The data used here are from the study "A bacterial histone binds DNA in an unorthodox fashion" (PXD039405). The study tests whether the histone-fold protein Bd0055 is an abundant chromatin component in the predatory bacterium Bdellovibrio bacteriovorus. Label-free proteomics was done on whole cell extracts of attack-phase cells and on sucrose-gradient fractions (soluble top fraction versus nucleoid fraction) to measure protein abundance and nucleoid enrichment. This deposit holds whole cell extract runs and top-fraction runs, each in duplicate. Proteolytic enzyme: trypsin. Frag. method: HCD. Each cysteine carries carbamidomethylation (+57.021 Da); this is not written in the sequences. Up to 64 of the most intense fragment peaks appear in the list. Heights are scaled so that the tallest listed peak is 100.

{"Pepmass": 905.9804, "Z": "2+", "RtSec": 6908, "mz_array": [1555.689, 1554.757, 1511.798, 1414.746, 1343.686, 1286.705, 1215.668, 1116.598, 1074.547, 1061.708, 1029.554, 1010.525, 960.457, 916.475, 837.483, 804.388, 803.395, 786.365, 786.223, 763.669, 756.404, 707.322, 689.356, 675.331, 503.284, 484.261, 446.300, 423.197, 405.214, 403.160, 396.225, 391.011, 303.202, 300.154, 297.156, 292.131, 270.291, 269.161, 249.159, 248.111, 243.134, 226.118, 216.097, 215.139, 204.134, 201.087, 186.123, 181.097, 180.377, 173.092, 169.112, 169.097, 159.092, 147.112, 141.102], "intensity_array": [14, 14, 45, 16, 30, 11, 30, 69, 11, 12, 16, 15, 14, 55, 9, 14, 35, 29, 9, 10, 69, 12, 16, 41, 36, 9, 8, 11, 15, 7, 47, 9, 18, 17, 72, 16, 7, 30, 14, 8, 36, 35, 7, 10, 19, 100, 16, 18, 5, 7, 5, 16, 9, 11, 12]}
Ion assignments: 147.112 [y1 +K], 204.134 [y2 +G], 303.202 [y3 +V], 503.284 [y5 +AE], 675.331 [y7 +GD], 803.395 [y8 +Q], 916.475 [y9 +L], 1029.554 [y10 +L], 1116.598 [y11 +S], 1215.668 [y12 +V], 1286.705 [y13 +A], 1414.746 [y15 +AG], 1511.798 [y16 +P], 756.404 [y16²⁺], 201.087 [b2 +AE], 300.154 [b3 +V], 186.123 [y2-H2O], 786.365 [y8-NH3], 173.092 [a2], 141.102 [int PA-CO], 169.097 [int PA], 226.118 [int PAG], 297.156 [int PAGA], 396.225 [int PAGAV]
Proposed sequence: AEVPAGAVSLLQGDAEVGK
Estimated confidence: very high
Error: -0.5 ppm; Backbone bonds with an ion: 14 of 18; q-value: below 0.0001; Organism: Bdellovibrio bacteriovorus; Precursor neutral mass: 1809.946 Da; Order taken from the database: A1-E2, A5-G6, G13-D14, A15-E16